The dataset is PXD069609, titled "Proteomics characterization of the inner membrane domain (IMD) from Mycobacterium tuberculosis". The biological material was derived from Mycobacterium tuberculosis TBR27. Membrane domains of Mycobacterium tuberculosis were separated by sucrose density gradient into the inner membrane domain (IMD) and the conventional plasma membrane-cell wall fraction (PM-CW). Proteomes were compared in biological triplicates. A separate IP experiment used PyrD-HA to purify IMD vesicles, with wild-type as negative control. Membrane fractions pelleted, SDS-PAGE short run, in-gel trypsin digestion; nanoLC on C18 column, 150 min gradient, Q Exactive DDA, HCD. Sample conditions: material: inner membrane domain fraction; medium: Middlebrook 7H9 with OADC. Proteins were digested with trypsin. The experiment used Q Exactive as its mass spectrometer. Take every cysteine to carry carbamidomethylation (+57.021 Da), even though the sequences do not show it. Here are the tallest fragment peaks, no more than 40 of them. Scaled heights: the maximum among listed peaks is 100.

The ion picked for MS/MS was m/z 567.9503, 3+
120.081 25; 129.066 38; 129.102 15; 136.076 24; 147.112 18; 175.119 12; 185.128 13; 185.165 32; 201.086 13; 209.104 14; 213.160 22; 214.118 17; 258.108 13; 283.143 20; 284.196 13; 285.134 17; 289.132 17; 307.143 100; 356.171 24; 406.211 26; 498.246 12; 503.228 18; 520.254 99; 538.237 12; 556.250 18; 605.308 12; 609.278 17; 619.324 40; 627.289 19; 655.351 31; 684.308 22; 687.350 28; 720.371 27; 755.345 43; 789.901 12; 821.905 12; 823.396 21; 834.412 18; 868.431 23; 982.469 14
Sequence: GAEAFHAALNTVNVCK
Match confidence: secure
PTMs: only the fixed ones; Explained intensity: 71%; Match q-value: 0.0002; Residues the ladder does not order: G1-A2, F5-A7
Ion assignments: 120.081 F immonium; 129.066 b2; 129.102 y1-H2O; 147.112 y1; 185.128 int AL; 201.086 int AE; 209.104 int HA; 214.118 int VN; 258.108 b3; 285.134 int FH; 289.132 y2-H2O; 307.143 y2; 356.171 int AFH; 406.211 y3; 503.228 y4-NH3; 520.254 y4; 605.308 y11-NH3^2; 619.324 y5; 684.308 b7; 687.350 y12^2; 720.371 y6; 755.345 b8; 834.412 y7; 868.431 b9; 982.469 b10